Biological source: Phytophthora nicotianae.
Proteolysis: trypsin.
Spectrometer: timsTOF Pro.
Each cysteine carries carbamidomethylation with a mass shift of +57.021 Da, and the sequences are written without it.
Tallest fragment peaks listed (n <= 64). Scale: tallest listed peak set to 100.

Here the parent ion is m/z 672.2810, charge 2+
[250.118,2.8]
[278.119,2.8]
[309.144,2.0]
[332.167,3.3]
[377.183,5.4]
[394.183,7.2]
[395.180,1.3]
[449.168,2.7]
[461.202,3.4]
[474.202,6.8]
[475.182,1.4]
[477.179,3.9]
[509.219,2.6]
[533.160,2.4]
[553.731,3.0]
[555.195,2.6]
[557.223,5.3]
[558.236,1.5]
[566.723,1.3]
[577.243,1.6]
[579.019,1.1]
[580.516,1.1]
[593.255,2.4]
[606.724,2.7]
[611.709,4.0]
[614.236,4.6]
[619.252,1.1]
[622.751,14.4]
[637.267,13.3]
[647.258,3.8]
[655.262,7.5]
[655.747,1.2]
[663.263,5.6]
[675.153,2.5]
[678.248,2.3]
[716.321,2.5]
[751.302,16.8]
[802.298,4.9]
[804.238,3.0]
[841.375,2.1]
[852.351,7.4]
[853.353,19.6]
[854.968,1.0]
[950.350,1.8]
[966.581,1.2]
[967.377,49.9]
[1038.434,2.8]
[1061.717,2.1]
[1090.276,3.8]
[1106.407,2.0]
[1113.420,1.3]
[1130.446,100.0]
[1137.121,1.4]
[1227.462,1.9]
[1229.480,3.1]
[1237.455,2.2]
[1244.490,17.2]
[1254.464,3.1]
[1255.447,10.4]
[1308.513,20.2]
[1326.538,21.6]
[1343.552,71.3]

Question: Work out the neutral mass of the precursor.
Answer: First m/z − 1.00728, then × 2: 1342.547 Da.

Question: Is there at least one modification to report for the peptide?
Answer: None.

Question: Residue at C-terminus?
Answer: K (lysine).

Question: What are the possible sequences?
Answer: VNYDTNENSCK
Confidence in the match: 99%
Next best: none close

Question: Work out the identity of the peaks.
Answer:
394.183 → y3
637.267 → y5
751.302 → y6
852.351 → y7
967.377 → y8
1130.446 → y9
1244.490 → y10
622.751 → y10++
377.183 → b3
593.255 → b5
619.252 → y5-H2O
950.350 → y8-NH3
1113.420 → y9-NH3
1227.462 → y10-NH3
614.236 → y10-NH3++
474.202 → b4-H2O
475.182 → b4-NH3
663.263 → prec-H2O++
1343.552 → prec